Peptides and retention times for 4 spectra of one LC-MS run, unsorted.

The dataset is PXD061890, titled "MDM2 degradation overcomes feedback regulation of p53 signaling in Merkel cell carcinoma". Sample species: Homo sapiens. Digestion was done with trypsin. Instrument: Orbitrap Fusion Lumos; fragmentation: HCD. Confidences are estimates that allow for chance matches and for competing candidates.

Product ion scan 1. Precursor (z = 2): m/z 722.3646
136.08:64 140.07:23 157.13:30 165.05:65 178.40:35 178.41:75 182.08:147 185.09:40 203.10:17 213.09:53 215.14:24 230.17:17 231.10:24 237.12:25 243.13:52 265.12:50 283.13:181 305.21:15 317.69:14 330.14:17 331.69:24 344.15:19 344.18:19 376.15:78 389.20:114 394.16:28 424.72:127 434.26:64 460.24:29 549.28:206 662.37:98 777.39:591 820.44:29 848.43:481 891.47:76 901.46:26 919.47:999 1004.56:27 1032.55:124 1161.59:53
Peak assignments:
182.08	y1
283.13	y2
434.26	b1
549.28	b2
662.37	b3
777.39	b4
848.43	b5
919.47	b6
1032.55	b7
1161.59	b8
265.12	y2-H2O
394.16	y3-H2O
901.46	b6-H2O
820.44	a5
891.47	a6
1004.56	a7
203.10	ET-CO internal
213.09	ET-H2O internal
215.14	IE-CO internal
231.10	ET internal
243.13	IE internal
344.15	DID internal
344.18	IET internal
136.08	imm(Y)
305.21	intact tag
Match: (tmtpro)-EDIDAAIETY (0.99)
Eluted at 37.4 min

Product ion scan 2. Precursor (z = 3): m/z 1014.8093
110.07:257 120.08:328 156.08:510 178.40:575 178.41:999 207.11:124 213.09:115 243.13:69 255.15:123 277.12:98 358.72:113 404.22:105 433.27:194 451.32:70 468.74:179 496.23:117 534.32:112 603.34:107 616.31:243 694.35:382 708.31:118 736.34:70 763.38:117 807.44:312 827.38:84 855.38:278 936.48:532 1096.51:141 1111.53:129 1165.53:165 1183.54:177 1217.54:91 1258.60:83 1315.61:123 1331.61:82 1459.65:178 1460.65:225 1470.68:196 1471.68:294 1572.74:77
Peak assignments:
156.08	y1
255.15	y2
616.31	y5
763.38	y6
1111.53	y9
1258.60	y10
1470.68	y12
433.27	b1
534.32	b2
694.35	b3
807.44	b4
936.48	b5
1096.51	b6
1183.54	b7
1459.65	b9
1572.74	b10
1165.53	b7-H2O
213.09	PD internal
243.13	LE internal
277.12	FE internal
496.23	FPNH internal
708.31	PDFPNH internal
110.07	imm(H)
120.08	imm(F)
1460.65	b9 isotope
1471.68	y12 isotope
Match: (tmtpro)-QTC(cam)LEC(cam)SFEIPDFPNHFPTYVH (0.99)
Eluted at 77.4 min

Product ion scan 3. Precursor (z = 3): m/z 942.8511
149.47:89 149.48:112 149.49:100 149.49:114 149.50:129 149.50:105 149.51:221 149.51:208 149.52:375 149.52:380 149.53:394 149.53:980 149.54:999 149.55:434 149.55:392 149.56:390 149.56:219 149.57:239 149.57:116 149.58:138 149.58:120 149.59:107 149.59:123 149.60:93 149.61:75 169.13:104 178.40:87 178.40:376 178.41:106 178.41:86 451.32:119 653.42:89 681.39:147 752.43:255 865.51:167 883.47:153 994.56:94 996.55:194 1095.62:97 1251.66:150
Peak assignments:
451.32	y1
653.42	y3
883.47	y5
996.55	y6
1095.62	y7
681.39	b4
752.43	b5
865.51	b6
994.56	b7
1251.66	b9
Match: (tmtpro)-ASAFALQ(deam)EQPVVNAVIDDTTK(tmtpro) (0.90); (tmtpro)-ASAFALQEQ(deam)PVVNAVIDDTTK(tmtpro) (0.10)
Eluted at 81.6 min

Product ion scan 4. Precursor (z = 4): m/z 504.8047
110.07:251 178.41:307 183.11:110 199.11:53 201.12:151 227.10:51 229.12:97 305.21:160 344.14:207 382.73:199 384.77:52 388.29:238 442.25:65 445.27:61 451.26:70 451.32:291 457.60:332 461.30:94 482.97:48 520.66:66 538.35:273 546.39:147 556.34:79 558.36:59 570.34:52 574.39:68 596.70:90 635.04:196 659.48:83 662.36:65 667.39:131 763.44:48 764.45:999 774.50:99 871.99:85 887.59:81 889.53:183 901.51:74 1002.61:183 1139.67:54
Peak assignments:
451.32	y1
538.35	y2
667.39	y3
764.45	y4
382.73	y4++
901.51	y5
451.26	y5++
482.97	y7+++
520.66	y8+++
596.70	y10+++
635.04	y11+++
229.12	b2
344.14	b3
1002.61	b6
558.36	b7++
442.25	y5-H2O++
201.12	a2
199.11	PE-CO internal
227.10	PE internal
546.39	IK(tmtpro) internal
659.48	LIK(tmtpro) internal
774.50	DLIK(tmtpro) internal
110.07	imm(H)
305.21	intact tag
Match: IDDLIK(tmtpro)LHPESK(tmtpro) (0.99)
Eluted at 26.0 min